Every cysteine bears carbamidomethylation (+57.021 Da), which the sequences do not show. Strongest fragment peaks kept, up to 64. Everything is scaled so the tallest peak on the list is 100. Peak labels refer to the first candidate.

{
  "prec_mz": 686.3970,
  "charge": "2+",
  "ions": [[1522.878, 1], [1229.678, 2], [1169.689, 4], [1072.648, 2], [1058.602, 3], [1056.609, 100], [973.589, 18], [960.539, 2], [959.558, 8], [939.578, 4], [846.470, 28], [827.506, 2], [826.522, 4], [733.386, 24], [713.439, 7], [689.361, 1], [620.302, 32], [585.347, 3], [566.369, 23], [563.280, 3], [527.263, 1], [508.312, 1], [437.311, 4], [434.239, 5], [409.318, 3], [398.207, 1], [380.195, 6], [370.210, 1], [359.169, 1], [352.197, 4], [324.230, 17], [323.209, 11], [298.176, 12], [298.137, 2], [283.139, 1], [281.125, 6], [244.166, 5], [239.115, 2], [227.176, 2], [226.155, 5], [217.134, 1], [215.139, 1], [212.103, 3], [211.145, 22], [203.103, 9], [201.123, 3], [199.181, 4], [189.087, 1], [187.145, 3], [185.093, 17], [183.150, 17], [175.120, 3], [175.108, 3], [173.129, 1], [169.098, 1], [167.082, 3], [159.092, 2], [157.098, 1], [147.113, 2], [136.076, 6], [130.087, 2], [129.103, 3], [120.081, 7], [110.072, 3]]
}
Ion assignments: 175.108 (a2) | 175.120 (y1) | 183.150 (int(IP-CO)) | 185.093 (b2-H2O) | 187.145 (int(TI-CO)) | 199.181 (int(LL-CO)) | 203.103 (b2) | 211.145 (int(IP)) | 215.139 (int(TI)) | 227.176 (int(LL)) | 298.176 (b3-H2O) | 324.230 (int(IPL)) | 434.239 (y4) | 437.311 (int(IPLL)) | 508.312 (b5-H2O) | 563.280 (y5) | 585.347 (y11++) | 620.302 (y6) | 733.386 (y7) | 846.470 (y8) | 959.558 (y9) | 1056.609 (y10) | 1169.689 (y11)
Match: TTIPLLIGETASR [99%]
Modifications: none
Chemical formula: C60H106N16O20
Monoisotopic mass: 1370.7769 Da
Explained intensity: 67%
Bonds covered: 9 of 12
Measured neutral mass: 1370.779 Da

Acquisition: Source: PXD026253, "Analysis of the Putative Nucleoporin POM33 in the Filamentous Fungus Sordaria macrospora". Material from Sordaria macrospora was analysed. The study asks which proteins interact with the putative nucleoporin POM33 in Sordaria macrospora, and whether it anchors the STRIPAK complex. TagRFP-T pulldowns from a POM33-TagRFP-T complemented deletion strain were compared with a free TagRFP-T control strain, with three biological replicates in two independent experiments, followed by label-free quantification. Sample conditions: material: mycelium; medium: biomalt maize medium (BMM), liquid; time: 3 days growth; extract: anti-TagRFP-T pulldown, in-gel tryptic digest. The protease used was trypsin. Instrument of acquisition: Q Exactive HF. These are deconvoluted peaks, so an ion of higher charge, the precursor included, can appear at its 1+ m/z.